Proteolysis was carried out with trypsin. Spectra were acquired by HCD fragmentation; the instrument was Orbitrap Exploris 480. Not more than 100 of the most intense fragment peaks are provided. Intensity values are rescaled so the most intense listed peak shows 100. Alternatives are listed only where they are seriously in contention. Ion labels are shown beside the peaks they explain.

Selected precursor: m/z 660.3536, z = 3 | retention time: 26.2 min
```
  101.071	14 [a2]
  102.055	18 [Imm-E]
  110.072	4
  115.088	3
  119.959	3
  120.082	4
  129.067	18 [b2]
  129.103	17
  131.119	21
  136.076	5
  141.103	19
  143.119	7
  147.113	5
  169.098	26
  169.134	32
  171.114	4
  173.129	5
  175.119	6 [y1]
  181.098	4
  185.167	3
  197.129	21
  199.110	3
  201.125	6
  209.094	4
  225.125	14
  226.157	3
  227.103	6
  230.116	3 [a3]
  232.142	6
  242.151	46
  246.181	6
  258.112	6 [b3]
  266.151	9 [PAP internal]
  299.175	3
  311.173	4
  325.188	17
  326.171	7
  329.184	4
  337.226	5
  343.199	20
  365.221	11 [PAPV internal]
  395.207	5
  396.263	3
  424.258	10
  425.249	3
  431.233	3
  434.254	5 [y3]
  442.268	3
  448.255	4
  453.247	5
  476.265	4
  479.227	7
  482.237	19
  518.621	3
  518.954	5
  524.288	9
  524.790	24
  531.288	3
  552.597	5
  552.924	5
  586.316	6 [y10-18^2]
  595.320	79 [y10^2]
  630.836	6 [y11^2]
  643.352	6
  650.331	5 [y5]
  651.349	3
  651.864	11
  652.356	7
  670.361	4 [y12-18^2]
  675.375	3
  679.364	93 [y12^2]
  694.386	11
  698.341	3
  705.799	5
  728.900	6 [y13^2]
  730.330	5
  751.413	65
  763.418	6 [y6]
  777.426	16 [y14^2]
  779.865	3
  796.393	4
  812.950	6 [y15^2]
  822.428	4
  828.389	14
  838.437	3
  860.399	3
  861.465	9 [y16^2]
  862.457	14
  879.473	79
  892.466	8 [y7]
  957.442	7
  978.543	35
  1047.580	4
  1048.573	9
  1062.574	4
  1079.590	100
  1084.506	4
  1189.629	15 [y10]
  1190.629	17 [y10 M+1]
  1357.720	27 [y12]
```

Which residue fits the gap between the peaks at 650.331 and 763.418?
The gap comes to 113.087. The residue that fits is leucine or isoleucine (L/I), residue mass 113.084.

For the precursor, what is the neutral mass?
The expression (m/z − 1.00728) × 3 evaluates to 1978.039 Da.

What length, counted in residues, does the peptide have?
The peptide is 19 residues long.

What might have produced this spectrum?
GAEPAPVPAPTVELTDKMR [99%]
Probable co-eluting peptide: LQTVQGVISYGR, 2+, precursor 660.87. Ions: 232.142 [y2], 242.151 [b2], 343.199 [b3], 395.207 [y3], 442.268 [b4], 482.237 [y4], 751.413 [y7], 879.473 [y8], 978.543 [y9], 1079.590 [y10]